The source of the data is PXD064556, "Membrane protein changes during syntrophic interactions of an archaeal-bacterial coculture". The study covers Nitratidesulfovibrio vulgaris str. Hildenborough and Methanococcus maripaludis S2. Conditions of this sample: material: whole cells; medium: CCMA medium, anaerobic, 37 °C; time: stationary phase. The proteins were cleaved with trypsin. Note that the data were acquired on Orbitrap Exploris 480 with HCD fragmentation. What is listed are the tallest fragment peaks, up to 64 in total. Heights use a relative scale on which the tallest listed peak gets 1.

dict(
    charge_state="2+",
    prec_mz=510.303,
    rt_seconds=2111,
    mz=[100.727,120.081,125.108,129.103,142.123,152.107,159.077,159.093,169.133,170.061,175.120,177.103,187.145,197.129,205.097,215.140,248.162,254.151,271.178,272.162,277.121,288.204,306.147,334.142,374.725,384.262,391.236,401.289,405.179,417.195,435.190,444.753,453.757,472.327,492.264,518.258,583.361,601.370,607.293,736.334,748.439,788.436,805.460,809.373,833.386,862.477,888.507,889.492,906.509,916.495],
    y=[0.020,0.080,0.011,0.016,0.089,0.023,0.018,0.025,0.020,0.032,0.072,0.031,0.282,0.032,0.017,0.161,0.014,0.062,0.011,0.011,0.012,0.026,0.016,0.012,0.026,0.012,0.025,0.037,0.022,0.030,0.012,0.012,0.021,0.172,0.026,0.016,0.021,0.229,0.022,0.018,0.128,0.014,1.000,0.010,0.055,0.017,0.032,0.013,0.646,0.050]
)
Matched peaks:
175.120: y1+ +R
288.204: y2+ +L
401.289: y3+ +L
472.327: y4+ +A
601.370: y5+ +E
748.439: y6+ +F
374.725: y6++
805.460: y7+ +G
906.509: y8+ +T
453.757: y8++
215.140: b2+ +IT
272.162: b3+ +G
271.178: y2-NH3+
384.262: y3-NH3+
583.361: y5-H2O+
788.436: y7-NH3+
888.507: y8-H2O+
444.753: y8-H2O++
197.129: b2-H2O+
254.151: b3-H2O+
187.145: a2+
159.077: int(TG)
177.103: int(GF-CO)
205.097: int(GF)
277.121: int(FE)
306.147: int(TGF)
334.142: int(GFE)
405.179: int(GFEA)
435.190: int(TGFE)
120.081: Imm-F
Best hit: ITGFEALLR - almost certain
Mods: none
Molecular formula: C47H78N12O13
Calculated monoisotopic mass: 1018.5811 Da
Share of listed intensity explained: 86%
Bond coverage: 8 of 8
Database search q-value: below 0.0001
Source protein: Sensory box/GGDEF domain/EAL domain protein (DVU_3064, Q726P2)
Organism: Nitratidesulfovibrio vulgaris
Precursor neutral mass: 1018.591 Da